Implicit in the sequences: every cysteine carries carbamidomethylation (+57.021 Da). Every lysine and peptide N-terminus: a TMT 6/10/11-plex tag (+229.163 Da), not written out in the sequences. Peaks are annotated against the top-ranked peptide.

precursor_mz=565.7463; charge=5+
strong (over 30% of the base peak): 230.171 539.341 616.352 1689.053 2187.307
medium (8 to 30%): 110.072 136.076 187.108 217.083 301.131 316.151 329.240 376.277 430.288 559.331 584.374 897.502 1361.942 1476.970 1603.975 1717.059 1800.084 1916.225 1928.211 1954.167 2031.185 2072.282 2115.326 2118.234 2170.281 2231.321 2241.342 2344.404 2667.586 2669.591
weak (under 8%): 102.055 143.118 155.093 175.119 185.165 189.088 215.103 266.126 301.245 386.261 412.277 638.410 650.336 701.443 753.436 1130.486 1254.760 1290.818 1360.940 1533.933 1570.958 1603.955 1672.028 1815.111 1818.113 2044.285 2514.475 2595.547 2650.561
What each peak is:
m/z 136.076: imm Y
m/z 230.171: intact tag
m/z 376.277: y1
m/z 539.341: y2
m/z 584.374: b3
m/z 638.410: y3
m/z 753.436: y4
m/z 897.502: b6
m/z 1254.760: b7
m/z 1570.958: y11
m/z 1603.975: b10-NH3
m/z 1717.059: b11-NH3
m/z 1928.211: y12
m/z 2044.285: a14
m/z 2072.282: b14
m/z 2170.281: b15-NH3
m/z 2187.307: b15
m/z 2241.342: y15
Shortlist:
1. PTRPTDKPLRLPLQDVYK, high
Monoisotopic mass: 2823.6943 Da; Error: +0.3 ppm; Cleavages seen: 7 of 17; Precursor neutral mass: 2823.695 Da; Residues whose order the peaks leave open: P1-R3, P4-D6, P8-Q14

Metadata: Species: Homo sapiens. Recorded for this sample: strain: iPSC line with NKX2-1 GFP and SFTPC tdTomato reporters; material: iPSC-derived alveolar epithelial type 2 cells; genotype: doxycycline-inducible KRAS G12D in AAVS1; extract: whole proteome; tmt mix: doxycycline vs vehicle. Protein digestion was performed with trypsin. The mass spectrometer was Q Exactive HF-X. The peak lists were processed by MaxQuant, which moves fragments of known charge to their 1+ m/z.